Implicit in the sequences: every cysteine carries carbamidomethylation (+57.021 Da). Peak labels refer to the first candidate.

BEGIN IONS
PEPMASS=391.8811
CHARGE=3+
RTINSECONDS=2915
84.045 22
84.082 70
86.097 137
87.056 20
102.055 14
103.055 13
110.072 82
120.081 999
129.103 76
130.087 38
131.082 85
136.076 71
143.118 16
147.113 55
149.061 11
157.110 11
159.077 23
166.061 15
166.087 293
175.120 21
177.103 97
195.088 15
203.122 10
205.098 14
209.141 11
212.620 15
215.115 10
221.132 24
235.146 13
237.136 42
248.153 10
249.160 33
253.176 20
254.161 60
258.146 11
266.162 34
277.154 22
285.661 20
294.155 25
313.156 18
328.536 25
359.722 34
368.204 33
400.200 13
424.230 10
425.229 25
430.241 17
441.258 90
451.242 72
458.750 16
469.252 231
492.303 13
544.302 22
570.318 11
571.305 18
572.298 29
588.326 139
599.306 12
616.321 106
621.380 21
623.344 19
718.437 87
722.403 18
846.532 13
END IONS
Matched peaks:
y1 +K: 147.11
y5: 623.34
y6 +V: 722.40
y7++ +H: 430.24
y8++ +G: 458.75
b2 +SA: 159.08
b3 +V: 258.15
y1-H2O: 129.10
y1-NH3: 130.09
a2: 131.08
internal GH: 195.09
internal HV-CO: 209.14
internal HV: 237.14
internal VGH: 294.16
immonium E-H2O: 84.05
immonium K-NH3: 84.08
immonium L/I: 86.10
immonium E: 102.06
immonium H: 110.07
immonium F: 120.08
Best candidate: SAVGHVFSLEK
Estimated confidence: confident, 99%
Formula: C53H84N14O16
Monoisotopic mass: 1172.6190 Da
Mass error: +2.1 ppm
Protein's organism: Homo sapiens

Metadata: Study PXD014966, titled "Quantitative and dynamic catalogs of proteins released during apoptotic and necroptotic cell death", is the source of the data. The sample was sourced from Homo sapiens. Sample details: time: 3 h; method: label-free. Protease for the digest: trypsin. Dissociation method: HCD.